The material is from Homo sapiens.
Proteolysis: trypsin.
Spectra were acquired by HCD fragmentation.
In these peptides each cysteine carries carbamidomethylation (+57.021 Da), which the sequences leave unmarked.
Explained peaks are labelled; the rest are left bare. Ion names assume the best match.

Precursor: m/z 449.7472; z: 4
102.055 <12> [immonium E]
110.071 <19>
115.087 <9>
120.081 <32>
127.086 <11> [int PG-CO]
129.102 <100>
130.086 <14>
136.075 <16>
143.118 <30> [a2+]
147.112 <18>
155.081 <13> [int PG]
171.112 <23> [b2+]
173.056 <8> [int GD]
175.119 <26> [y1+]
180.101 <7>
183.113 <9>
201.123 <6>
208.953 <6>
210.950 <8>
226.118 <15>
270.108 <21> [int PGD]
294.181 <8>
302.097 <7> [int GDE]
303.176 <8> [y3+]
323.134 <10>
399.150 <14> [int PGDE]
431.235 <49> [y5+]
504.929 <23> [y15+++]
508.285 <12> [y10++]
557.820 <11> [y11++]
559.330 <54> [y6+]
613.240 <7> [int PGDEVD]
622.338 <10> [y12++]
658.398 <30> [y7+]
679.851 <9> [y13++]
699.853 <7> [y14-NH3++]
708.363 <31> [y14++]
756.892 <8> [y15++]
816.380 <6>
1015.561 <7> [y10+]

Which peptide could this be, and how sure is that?
LGLPGDEVDNKVKGAAGR (firm)